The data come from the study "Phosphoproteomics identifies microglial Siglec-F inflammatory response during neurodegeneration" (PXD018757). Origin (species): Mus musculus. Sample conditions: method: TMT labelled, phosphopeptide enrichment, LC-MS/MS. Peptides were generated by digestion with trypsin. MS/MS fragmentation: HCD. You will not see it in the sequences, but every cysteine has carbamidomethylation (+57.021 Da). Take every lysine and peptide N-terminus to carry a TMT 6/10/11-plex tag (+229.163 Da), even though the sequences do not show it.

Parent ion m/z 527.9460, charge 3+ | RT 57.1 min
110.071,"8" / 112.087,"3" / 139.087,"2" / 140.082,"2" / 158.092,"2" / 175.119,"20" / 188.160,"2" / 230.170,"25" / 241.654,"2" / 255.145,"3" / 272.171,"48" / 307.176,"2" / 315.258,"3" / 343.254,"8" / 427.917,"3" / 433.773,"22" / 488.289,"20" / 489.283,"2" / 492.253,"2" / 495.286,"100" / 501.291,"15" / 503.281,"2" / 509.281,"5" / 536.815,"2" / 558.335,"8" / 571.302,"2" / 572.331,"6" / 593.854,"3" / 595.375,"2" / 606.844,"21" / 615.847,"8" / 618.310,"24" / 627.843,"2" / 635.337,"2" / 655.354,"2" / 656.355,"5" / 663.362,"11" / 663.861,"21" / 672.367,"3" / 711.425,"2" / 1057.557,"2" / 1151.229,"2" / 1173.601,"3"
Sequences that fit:
1) LCDKPAS[Phospho]PR (confidence 0.99)
Mods: phosphorylation on S7
Formula: C59[13C]8H115N16[15N]2O21PS
Calculated mass: 1580.8152 Da
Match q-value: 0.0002
From protein: Disks large homolog 2 (Dlg2, Q91XM9)
Neutral mass: 1580.816 Da
Order not fixed by the main ion series: none
Annotated peaks: 175.119 -> y1 | 272.171 -> y2 | 343.254 -> b1 | 503.281 -> b2 | 618.310 -> b3 | 488.289 -> b4^2+ | 536.815 -> b5^2+ | 572.331 -> b6^2+ | 158.092 -> y1-NH3 | 255.145 -> y2-NH3 | 509.281 -> y5-H3PO4 | 433.773 -> y6-H3PO4^2+ | 571.302 -> y8-H3PO4^2+ | 606.844 -> b7-H3PO4^2+ | 315.258 -> a1 | 495.286 -> prec-H3PO4^3+ | 112.087 -> imm. R-NH3 | 230.170 -> intact tag